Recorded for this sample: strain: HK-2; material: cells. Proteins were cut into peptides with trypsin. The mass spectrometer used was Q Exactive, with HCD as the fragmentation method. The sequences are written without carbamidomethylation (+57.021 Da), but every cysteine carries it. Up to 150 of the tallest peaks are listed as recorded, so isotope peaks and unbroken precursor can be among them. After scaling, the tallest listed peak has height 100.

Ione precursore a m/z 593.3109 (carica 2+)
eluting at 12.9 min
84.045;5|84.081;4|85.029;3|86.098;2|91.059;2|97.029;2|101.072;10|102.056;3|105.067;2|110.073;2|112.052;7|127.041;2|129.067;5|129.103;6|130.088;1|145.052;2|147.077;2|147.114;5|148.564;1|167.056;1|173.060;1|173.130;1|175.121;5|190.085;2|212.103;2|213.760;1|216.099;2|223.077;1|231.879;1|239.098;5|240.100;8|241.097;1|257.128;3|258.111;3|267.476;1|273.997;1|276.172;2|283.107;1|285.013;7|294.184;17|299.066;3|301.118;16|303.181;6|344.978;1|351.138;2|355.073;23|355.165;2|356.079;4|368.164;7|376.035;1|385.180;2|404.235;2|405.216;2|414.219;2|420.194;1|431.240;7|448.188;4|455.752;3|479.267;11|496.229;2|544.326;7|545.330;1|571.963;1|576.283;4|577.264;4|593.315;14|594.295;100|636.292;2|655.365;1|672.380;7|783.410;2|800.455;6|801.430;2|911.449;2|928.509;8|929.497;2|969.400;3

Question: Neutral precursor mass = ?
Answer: It is 1184.607 Da, since (m/z − 1.00728) × 2 gives that value.

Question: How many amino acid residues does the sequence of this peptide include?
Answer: 9 residues in total.

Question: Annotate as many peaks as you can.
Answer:
ion	m/z
y1	175.121
y2	303.181
y3	431.240
y4	544.326
y5	672.380
y6	800.455
y7	928.509
b2	258.111
y3-17	414.219
y5-17	655.365
y6-17	783.410
b2-18	240.100
b3-18	368.164
a1	102.056
imm(E-18)	84.045
imm(L/I)	86.098
imm(Q)	101.072
y4 M+1	545.330

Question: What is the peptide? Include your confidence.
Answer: EQQQQLQQR [secure, 99%]